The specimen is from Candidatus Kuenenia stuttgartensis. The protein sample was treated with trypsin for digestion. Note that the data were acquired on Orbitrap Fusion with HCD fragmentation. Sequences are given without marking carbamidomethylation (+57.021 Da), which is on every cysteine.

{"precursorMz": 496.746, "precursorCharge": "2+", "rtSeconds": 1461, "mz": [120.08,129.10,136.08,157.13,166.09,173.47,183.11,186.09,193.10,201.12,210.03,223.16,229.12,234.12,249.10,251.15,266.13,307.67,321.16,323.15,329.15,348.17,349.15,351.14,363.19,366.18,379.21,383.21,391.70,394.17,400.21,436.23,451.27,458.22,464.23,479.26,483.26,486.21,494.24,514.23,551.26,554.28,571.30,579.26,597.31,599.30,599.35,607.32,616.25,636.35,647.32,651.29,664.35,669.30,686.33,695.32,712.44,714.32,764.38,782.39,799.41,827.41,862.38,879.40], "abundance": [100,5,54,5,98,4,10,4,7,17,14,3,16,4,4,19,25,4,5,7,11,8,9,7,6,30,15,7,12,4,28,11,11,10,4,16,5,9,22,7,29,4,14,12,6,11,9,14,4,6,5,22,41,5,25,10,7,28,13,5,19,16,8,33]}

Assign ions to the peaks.
120.08: immonium F
136.08: immonium Y
166.09: y1
186.09: internal QG
201.12: a2
223.16: internal IH-CO
229.12: b2
251.15: internal IH
266.13: internal HQ
323.15: internal HQG
329.15: y2
349.15: internal QGY
366.18: internal DIH
379.21: internal IHQ
436.23: internal IHQG
451.27: a4
479.26: b4
486.21: internal HQGY
494.24: internal DIHQ
514.23: y4
607.32: b5
636.35: a6
647.32: b6-NH3
651.29: y5
664.35: b6
764.38: y6
799.41: a7
827.41: b7
862.38: y7-NH3
879.40: y7

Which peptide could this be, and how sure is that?
IDIHQGYF (confidence 99%)

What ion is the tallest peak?
At m/z 120.08: immonium F, corresponding to the immonium ion of phenylalanine.

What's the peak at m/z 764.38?
It is y6 at m/z 764.38: the last 6 residues (IHQGYF), charge 1+.

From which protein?
Putative outer membrane protein (OMP) (KSMBR1_1628, Q1PZX1, Kuenenia stuttgartiensis), residues 216 to 223; number of other genes with the same peptide: 1.